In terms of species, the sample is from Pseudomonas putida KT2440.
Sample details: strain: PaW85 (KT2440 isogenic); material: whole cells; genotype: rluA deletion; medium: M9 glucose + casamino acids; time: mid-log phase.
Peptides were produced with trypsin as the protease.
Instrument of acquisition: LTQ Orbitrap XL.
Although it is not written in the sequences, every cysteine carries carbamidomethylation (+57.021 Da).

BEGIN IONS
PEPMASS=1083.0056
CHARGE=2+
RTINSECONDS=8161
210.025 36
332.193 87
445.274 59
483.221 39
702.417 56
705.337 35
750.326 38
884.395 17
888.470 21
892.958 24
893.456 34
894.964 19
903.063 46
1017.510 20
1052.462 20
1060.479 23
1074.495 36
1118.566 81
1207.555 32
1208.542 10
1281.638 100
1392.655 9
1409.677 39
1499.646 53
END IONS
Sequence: [-17.0265]-QKQDSWQYTEADGTVLGQK
Confidence: 99%
Could also be: none
Modifications: cyclisation to pyroglutamate on the N-terminus
Molecular formula: C94H141N25O34
Theoretical neutral mass: 2164.0073 Da
Error: -4.9 ppm
Intensity explained: 64%
Taxon: Pseudomonas putida
Observed mass: 2163.997 Da
Order taken from the database: Q1-D4, S5-W6, A11-D12, G13-V15, G17-K19
Peak labels: [(332.193, "y(3)"), (445.274, "y(4)"), (483.221, "b(4)"), (702.417, "y(7)"), (705.337, "y(13)++"), (884.395, "b(7)"), (888.470, "y(9)"), (1017.510, "y(10)"), (1074.495, "p-NH3++"), (1118.566, "y(11)"), (1281.638, "y(12)"), (1392.655, "y(13)-NH3"), (1409.677, "y(13)")]